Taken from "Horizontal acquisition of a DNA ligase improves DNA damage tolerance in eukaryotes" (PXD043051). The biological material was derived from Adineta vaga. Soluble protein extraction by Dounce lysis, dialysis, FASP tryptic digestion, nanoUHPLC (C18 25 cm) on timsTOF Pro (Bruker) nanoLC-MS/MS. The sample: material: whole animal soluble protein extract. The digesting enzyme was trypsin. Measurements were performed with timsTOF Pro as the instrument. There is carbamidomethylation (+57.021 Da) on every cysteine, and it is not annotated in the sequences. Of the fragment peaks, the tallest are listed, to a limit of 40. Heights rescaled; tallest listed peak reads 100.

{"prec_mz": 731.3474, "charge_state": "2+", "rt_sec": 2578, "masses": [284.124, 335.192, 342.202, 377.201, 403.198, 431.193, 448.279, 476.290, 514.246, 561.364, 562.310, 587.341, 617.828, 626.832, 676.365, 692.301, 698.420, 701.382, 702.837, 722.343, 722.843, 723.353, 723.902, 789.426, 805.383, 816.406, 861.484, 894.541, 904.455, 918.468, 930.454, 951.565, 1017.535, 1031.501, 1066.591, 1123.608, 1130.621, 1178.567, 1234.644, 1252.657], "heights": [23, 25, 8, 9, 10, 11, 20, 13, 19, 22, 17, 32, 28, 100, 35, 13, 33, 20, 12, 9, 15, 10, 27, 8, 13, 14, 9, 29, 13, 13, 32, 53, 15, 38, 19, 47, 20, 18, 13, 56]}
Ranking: {"GPEFTNDNPLETK": "99%"}
Monoisotopic mass: 1460.6783 Da
Precursor error: +1.3 ppm
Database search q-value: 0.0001
Measured neutral mass: 1460.680 Da
Order not fixed by the main ion series: P2-E3, P9-L10, E11-K13
Fragment ions:
m/z 377.201: y(3)+
m/z 587.341: y(5)+
m/z 701.382: y(6)+
m/z 816.406: y(7)+
m/z 930.454: y(8)+
m/z 1031.501: y(9)+
m/z 1178.567: y(10)+
m/z 702.837: y(12)++
m/z 284.124: b(3)+
m/z 431.193: b(4)+
m/z 403.198: a(4)+
m/z 722.343: precursor-H2O++
m/z 722.843: precursor-H2O++ isotope